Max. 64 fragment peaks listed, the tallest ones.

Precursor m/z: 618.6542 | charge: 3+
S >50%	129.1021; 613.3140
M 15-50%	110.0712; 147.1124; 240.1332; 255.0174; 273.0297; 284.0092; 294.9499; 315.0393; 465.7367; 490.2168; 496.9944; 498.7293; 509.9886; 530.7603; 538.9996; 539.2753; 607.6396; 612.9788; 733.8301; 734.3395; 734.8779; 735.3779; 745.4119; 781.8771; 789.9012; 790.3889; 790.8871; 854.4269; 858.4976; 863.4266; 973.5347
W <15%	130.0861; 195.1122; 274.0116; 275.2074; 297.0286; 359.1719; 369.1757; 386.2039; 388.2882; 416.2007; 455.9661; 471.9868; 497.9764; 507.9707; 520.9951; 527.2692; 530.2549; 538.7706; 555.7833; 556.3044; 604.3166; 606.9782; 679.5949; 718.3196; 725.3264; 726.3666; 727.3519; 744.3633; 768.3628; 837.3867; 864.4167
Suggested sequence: KEQPFNHDINNELKK - secure, 99%
Modified residues: none
Chemical formula: C81H128N24O26
Calculated monoisotopic mass: 1852.9432 Da
Error: -1.3 ppm
Bonds covered: 9 of 14
Protein match: Inactive peptidyl-prolyl cis-trans isomerase FKBP6 (FKBP6, O75344)
Residues: 281-295
Observed mass: 1852.941 Da
Peaks accounted for: Imm-H 110.0712; y1-H2O+ 129.1021; y1-NH3+ 130.0861; y1+ 147.1124; b2-H2O+ 240.1332; y2+ 275.2074; int(PFN) 359.1719; b3-NH3+ 369.1757; b3+ 386.2039; y3+ 388.2882; b8-NH3++ 490.2168; b8++ 498.7293; y10-NH3++ 604.3166; parent-NH3+++ 612.9788; parent-NH3+++ M+1 613.3140; b12-NH3++ 725.3264; b6-H2O+ 726.3666; b6-NH3+ 727.3519; b12++ 733.8301; y12++ 734.8779; y12++ M+1 735.3779; b6+ 744.3633; y6+ 745.4119; b13-NH3++ 781.8771; y13-H2O++ 789.9012; b13++ 790.3889; b13++ M+1 790.8871; b14++ 854.4269; y7+ 858.4976; y14++ 863.4266; b7-NH3+ 864.4167; y8+ 973.5347

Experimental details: The origin of the sample is Homo sapiens. Tandem mass spectra were obtained by HCD.